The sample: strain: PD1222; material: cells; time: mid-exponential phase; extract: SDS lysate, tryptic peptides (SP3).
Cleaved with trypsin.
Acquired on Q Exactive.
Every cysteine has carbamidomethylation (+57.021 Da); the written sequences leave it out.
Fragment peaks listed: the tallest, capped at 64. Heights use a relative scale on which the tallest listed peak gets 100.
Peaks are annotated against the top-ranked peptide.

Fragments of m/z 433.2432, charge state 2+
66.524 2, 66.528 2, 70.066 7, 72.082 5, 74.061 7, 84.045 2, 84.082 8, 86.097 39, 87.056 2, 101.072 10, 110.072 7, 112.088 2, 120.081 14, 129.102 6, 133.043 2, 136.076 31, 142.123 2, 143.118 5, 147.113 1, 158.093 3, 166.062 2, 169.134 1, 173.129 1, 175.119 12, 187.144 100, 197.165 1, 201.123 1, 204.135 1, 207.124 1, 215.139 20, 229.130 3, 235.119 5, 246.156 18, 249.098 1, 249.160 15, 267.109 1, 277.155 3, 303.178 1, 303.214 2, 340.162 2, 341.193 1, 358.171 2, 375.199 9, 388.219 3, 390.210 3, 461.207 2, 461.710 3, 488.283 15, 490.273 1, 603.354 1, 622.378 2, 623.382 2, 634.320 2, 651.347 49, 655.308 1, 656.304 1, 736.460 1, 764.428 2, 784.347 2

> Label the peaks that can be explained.
175.119  y1
246.156  y2
375.199  y3
488.283  y4
651.347  y5
764.428  y6
215.139  b2
158.093  y1-NH3
229.130  y2-NH3
358.171  y3-NH3
634.320  y5-NH3
74.061  a1
187.144  a2
249.160  internal LY-CO
277.155  internal LY
84.045  E-H2O immonium
86.097  L/I immonium
112.088  R-NH3 immonium
136.076  Y immonium

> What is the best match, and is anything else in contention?
TLYIEAR
Confidence: confident

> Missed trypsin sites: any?
Missed cleavages: none.

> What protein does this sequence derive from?
Bacterioferritin (Pden_0616, A1AZN4), residues 99 to 105.